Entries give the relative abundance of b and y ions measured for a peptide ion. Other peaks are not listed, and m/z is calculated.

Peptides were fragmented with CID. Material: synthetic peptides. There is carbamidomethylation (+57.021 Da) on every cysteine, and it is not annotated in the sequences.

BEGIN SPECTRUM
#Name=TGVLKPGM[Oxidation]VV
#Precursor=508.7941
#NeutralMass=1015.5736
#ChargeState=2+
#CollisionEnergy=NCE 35
159.076 50 "b2"
217.155 80 "y2"
258.145 390 "b3"
327.203 20 "b7^2"
364.190 20 "y3"
371.229 410 "b4"
380.225 20 "y7^2"
400.720 160 "b8^2"
421.212 50 "y4"
429.760 280 "y8^2"
450.255 779 "b9^2"
458.270 100 "y9^2"
499.324 789 "b5"
518.264 420 "y5"
596.377 20 "b6"
646.359 699 "y6"
653.398 40 "b7"
759.443 999 "y7"
800.433 270 "b8"
858.512 80 "y8"
899.502 130 "b9"
915.533 10 "y9"
END SPECTRUM

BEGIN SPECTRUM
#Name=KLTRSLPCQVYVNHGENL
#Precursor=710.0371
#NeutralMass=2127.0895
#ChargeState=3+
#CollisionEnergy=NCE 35
242.186 40 "b2"
246.145 20 "y2"
285.138 10 "y5^2"
343.234 20 "b3"
398.756 20 "b7^2"
432.209 20 "y4"
473.225 20 "y8^2"
478.771 40 "b8^2"
499.335 40 "b4"
522.759 20 "y9^2"
542.800 180 "b9^2"
569.268 70 "y5"
586.367 60 "b5"
592.334 430 "b10^2"
666.804 999 "y11^2"
673.866 220 "b11^2"
683.311 150 "y6"
699.451 220 "b6"
715.330 30 "y12^2"
723.400 70 "b12^2"
771.872 40 "y13^2"
780.422 40 "b13^2"
782.379 120 "y7"
796.504 20 "b7"
815.388 70 "y14^2"
848.951 150 "b14^2"
877.462 50 "b15^2"
893.439 10 "y15^2"
941.983 579 "b16^2"
943.963 190 "y16^2"
945.442 410 "y8"
956.535 40 "b8"
1000.505 440 "y17^2"
1044.511 120 "y9"
1084.593 30 "b9"
1172.569 30 "y10"
1183.662 20 "b10"
END SPECTRUM

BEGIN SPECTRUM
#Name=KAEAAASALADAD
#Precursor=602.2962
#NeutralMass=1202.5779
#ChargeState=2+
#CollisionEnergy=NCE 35
205.082 60 "y2"
271.650 20 "b6^2"
315.166 20 "b7^2"
320.109 80 "y3"
329.182 20 "b3"
391.146 100 "y4"
400.219 60 "b4"
407.227 60 "b9^2"
442.745 110 "b10^2"
471.256 190 "b5"
500.259 350 "b11^2"
504.230 130 "y5"
535.777 999 "b12^2"
542.293 200 "b6"
575.267 110 "y6"
629.325 80 "b7"
662.299 120 "y7"
700.362 150 "b8"
733.336 80 "y8"
804.373 40 "y9"
813.446 280 "b9"
875.411 30 "y10"
884.484 260 "b10"
999.511 190 "b11"
END SPECTRUM

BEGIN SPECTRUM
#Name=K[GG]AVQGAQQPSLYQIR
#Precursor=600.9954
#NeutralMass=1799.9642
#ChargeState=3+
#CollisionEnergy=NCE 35
288.203 40 "y2"
314.182 40 "b2"
335.188 80 "b6^2"
390.224 90 "y6^2"
399.217 260 "b7^2"
413.251 110 "b3"
416.262 80 "y3"
438.751 969 "y7^2"
463.246 719 "b8^2"
502.780 150 "y8^2"
511.773 60 "b9^2"
541.309 120 "b4"
555.289 70 "b10^2"
566.809 130 "y9^2"
579.325 230 "y4"
611.831 60 "b11^2"
630.838 50 "y11^2"
669.368 230 "b6"
692.409 80 "y5"
693.362 80 "b12^2"
694.868 50 "y12^2"
744.402 30 "y13^2"
757.392 30 "b13^2"
779.441 90 "y6"
797.426 170 "b7"
813.934 80 "b14^2"
876.494 999 "y7"
925.485 340 "b8"
1004.552 70 "y8"
END SPECTRUM

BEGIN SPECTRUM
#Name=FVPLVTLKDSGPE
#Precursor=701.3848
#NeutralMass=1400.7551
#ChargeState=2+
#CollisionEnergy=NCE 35
245.113 20 "y2"
247.144 10 "b2"
302.135 10 "y3"
457.281 20 "b4"
504.194 10 "y5"
556.349 60 "b5"
578.316 999 "y11^2"
627.851 40 "y12^2"
632.289 60 "y6"
657.397 40 "b6"
745.373 40 "y7"
770.481 40 "b7"
846.420 130 "y8"
945.489 60 "y9"
1100.635 30 "b10"
1155.626 70 "y11"
1157.656 30 "b11"
END SPECTRUM

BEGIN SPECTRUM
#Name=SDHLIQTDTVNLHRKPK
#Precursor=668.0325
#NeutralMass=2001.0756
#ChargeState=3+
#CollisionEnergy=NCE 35
244.166 20 "y2"
340.125 170 "b3"
372.261 20 "y3"
453.209 180 "b4"
496.312 20 "y8^2"
528.362 30 "y4"
546.835 370 "y9^2"
555.775 10 "b10^2"
566.293 120 "b5"
604.349 40 "y10^2"
612.796 20 "b11^2"
654.873 60 "y11^2"
694.352 30 "b6"
718.902 330 "y12^2"
737.868 40 "b13^2"
775.444 999 "y13^2"
778.505 20 "y6"
795.400 20 "b7"
815.918 30 "b14^2"
831.986 649 "y14^2"
879.966 110 "b15^2"
892.548 50 "y7"
900.516 90 "y15^2"
910.427 90 "b8"
END SPECTRUM

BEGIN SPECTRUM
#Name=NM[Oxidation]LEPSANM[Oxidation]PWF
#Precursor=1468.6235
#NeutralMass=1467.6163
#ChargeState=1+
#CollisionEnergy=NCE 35
449.218 50 "y3"
504.212 20 "b4"
596.254 50 "y4"
710.297 20 "y5"
759.334 60 "b7"
781.334 20 "y6"
868.366 20 "y7"
873.377 40 "b8"
965.419 999 "y8"
1020.412 260 "b9"
1094.461 40 "y9"
1207.545 90 "y10"
1303.545 100 "b11"
1354.581 20 "y11"
END SPECTRUM

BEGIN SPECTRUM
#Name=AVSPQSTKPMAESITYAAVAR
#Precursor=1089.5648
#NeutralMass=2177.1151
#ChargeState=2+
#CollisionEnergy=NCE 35
483.256 20 "b5"
487.299 20 "y5"
650.362 10 "y6"
671.336 20 "b7"
751.410 40 "y7"
754.401 10 "y14^2"
799.431 20 "b8"
848.440 30 "y16^2"
864.494 10 "y8"
951.526 90 "y9"
960.996 370 "y18^2"
1004.512 210 "y19^2"
1080.568 70 "y10"
1151.605 40 "y11"
1227.604 20 "b12"
1282.646 20 "y12"
1379.699 999 "y13"
1427.720 10 "b14"
1507.794 120 "y14"
1608.841 50 "y15"
1695.873 40 "y16"
END SPECTRUM